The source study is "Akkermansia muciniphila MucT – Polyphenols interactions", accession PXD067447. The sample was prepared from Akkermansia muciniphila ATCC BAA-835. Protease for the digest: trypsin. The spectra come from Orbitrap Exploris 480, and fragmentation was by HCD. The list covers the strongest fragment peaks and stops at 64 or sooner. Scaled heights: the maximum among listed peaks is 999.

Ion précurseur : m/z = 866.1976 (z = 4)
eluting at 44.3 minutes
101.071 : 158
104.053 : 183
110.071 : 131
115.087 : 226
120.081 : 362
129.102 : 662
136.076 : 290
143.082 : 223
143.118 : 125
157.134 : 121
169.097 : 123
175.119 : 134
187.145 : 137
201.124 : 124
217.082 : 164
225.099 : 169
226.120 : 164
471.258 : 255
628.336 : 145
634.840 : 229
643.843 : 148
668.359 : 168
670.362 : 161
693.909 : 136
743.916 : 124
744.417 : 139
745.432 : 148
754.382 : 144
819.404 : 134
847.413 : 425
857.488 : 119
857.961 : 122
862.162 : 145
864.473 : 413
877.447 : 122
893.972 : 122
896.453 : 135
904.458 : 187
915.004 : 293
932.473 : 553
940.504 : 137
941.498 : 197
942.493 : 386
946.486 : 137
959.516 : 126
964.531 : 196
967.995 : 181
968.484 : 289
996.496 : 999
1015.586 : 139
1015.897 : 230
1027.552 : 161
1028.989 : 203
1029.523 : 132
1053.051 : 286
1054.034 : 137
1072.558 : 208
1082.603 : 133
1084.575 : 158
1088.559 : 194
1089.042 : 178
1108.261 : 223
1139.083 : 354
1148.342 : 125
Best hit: ALGSKEIQNMITAIGAGIGEGDDEASFKLDRVR - 0.90
Modifications: none
Monoisotopic mass: 3460.7620 Da
Mass error: -0.2 ppm
Share of listed intensity explained: 40%
Bonds covered: 12 of 32
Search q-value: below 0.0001
Species: Akkermansia muciniphila
Measured neutral mass: 3460.761 Da
Labelled peaks: 101.071 -> imm. Q, 104.053 -> imm. M, 120.081 -> imm. F, 157.134 -> a2, 175.119 -> y1, 471.258 -> b9++, 634.840 -> b12-H2O++, 643.843 -> b12++, 668.359 -> y11++, 670.362 -> b13-H2O++, 754.382 -> y13++, 847.413 -> y15++, 932.473 -> y17++, 941.498 -> b9, 967.995 -> y18++, 996.496 -> y19++, 1053.051 -> y20++, 1072.558 -> b10, 1088.559 -> y21++, 1139.083 -> y22++